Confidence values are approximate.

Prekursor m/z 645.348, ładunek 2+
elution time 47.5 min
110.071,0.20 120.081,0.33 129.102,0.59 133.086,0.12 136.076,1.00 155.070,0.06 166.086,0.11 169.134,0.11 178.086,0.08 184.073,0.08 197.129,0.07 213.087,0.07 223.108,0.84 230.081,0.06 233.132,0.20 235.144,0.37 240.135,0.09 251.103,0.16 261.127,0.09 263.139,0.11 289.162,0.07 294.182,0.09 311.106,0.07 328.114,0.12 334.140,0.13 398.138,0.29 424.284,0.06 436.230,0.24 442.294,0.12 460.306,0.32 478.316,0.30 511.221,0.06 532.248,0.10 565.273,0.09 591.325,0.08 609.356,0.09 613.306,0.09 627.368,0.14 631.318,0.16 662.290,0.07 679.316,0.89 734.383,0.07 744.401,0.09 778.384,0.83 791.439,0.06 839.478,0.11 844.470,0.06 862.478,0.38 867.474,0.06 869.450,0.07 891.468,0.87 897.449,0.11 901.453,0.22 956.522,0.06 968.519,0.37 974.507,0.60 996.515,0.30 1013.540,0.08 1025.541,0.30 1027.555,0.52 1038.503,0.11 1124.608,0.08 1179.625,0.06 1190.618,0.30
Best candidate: VYATRLYEKF, 99%
Formula: C62H92N14O16
Monoisotopic mass: 1288.6816 Da
Share of listed intensity explained: 28%
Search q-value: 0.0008
Taxon: Homo sapiens
Measured neutral mass: 1288.681 Da
Residues the ladder does not order: T4-R5, L6-Y7
Labelled peaks: y1 166.09, y2 294.18, y7 956.52, y8 1027.56, y9 1190.62, b2 263.14, b5 591.33, b7 867.47, b8 996.52, b9 1124.61, a2 235.14, a7 839.48, a8 968.52, immonium F 120.08, immonium Y 136.08
Further peaks fit a co-eluting peptide: SYM[Oxidation]LVNENRF [z=2] - b2 251.10, b3 398.14, y3 436.23, b4 511.22, y4 565.27, y5 679.32, y6 778.38, y7 891.47, y8 1038.50

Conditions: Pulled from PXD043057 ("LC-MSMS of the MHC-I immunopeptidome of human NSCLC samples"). The specimen is from Homo sapiens. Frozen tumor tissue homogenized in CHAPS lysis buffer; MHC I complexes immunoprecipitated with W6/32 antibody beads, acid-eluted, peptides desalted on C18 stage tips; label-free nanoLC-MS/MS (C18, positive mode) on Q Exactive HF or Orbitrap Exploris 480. Sample details: material: lung tumor tissue; clinical group: non-small cell lung carcinoma; extract: MHC class I immunoprecipitation (W6/32), eluted peptides. Which protease was used? None; the peptides were measured undigested.